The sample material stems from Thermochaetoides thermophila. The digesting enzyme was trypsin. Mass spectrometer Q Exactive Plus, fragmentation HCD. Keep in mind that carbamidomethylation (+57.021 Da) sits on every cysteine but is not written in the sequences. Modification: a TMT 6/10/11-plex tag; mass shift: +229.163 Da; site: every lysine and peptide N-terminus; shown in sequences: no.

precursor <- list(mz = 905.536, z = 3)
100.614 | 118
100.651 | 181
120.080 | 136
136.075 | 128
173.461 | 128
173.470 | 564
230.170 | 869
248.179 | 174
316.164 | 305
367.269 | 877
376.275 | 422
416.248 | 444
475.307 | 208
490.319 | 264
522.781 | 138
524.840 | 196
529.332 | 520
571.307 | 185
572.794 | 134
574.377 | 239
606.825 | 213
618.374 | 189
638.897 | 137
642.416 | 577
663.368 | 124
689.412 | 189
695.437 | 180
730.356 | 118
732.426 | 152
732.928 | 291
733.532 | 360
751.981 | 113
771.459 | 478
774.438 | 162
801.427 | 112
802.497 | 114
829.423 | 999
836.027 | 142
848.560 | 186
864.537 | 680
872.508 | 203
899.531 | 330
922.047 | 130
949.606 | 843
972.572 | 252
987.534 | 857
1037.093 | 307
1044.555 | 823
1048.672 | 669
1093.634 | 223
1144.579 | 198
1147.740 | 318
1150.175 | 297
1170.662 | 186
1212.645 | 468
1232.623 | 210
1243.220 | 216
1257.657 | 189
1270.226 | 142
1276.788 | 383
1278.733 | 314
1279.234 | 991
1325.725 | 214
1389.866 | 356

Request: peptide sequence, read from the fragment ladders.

The 3+ precursor at m/z 905.536 corresponds to a neutral mass of 2713.586 Da.

y series, read from the C-terminus, beginning at water plus a proton (19.018):
y1 376.275: +357.257 = K(+229.16)
y2 733.532: +357.257 = K(+229.16)
y3 848.560: +115.028 = D
y4 949.606: +101.046 = T
y5 1048.672: +99.066 = V
y6 1147.740: +99.068 = V
y7 1276.788: +129.048 = E
y8 1389.866: +113.078 = L/I
Going from the last y ion to the whole peptide (MH+): 1324.73 = a gap that this step does not resolve

b ions, from the N-terminus, starting at a proton (1.007):
b1 416.248: +415.241 = W with the terminal +229.16
b2 529.332: +113.084 = L/I
b3 642.416: +113.084 = L/I
b4 771.459: +129.043 = E
b5 872.508: +101.049 = T
b6 987.534: +115.026 = D
b7 1044.555: +57.021 = G
b9 1212.645: +168.090 = a gap (could be A + P, in either order)
b10 1325.725: +113.080 = L/I

What the steps support is WLLETDG<gap 168.090>LLEVVTDKK; they leave the rest open. Any L could be I.

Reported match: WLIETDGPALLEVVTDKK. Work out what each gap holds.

168.090: PA, 168.090 by calculation
Its calculated mass is 2713.587 Da, and the precursor gives 2713.586.

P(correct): 0.99
Fragment ions:
m/z 230.170: cleaved tag
m/z 367.269: y2^2
m/z 376.275: y1
m/z 416.248: b1
m/z 475.307: y4^2
m/z 524.840: y5^2
m/z 529.332: b2
m/z 574.377: y6^2
m/z 638.897: y7^2
m/z 642.416: b3
m/z 695.437: y8^2
m/z 733.532: y2
m/z 751.981: y9^2
m/z 771.459: b4
m/z 836.027: y11^2
m/z 848.560: y3
m/z 864.537: y12^2
m/z 872.508: b5
m/z 899.531: prec-H2O^3
m/z 922.047: y13^2
m/z 949.606: y4
m/z 972.572: y14^2
m/z 987.534: b6
m/z 1037.093: y15^2
m/z 1044.555: b7
m/z 1048.672: y5
m/z 1093.634: y16^2
m/z 1147.740: y6
m/z 1150.175: y17^2
m/z 1212.645: b9
m/z 1276.788: y7
m/z 1325.725: b10
m/z 1389.866: y8